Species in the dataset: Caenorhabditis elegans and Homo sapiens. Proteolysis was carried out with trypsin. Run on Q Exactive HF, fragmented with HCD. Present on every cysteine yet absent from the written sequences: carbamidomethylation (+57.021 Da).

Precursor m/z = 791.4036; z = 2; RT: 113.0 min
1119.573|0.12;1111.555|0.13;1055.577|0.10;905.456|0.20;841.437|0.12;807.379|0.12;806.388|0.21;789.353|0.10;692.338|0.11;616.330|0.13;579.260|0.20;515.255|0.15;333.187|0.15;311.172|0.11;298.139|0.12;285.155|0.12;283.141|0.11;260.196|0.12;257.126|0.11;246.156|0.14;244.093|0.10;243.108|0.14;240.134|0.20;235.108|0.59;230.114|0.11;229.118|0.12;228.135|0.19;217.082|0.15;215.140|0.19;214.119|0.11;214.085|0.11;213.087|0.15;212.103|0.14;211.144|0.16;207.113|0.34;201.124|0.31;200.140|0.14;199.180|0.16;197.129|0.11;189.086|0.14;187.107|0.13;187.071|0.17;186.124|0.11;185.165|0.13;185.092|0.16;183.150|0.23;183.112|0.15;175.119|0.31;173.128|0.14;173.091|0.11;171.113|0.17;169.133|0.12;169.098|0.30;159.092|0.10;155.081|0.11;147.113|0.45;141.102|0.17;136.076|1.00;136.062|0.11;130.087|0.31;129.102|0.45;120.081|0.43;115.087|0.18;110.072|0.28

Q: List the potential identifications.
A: YAVETLVNLGM(+15.99)NNK
Confidence: 99%

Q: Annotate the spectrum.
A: y1-H2O = 129.10, y1-NH3 = 130.09, Imm-Y = 136.08, y1 = 147.11, a2 = 207.11, b2 = 235.11, int(NLG) = 285.16, y5-CH4SO = 515.26, y5 = 579.26, y6 = 692.34, y7-NH3 = 789.35, y7 = 806.39, y8 = 905.46, y10 = 1119.57

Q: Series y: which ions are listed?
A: y1, y5, y6, y7, y8 and y10.

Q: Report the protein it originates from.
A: CRAL-TRIO domain-containing protein (cgr-1, Q22824, Caenorhabditis elegans), residues 64 to 77.

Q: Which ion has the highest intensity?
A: Ion: Imm-Y. m/z: 136.076. Corresponds to the immonium ion of tyrosine.

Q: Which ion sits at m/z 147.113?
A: m/z 147.113 is identified as y1, representing the last residue (K), charge 1+.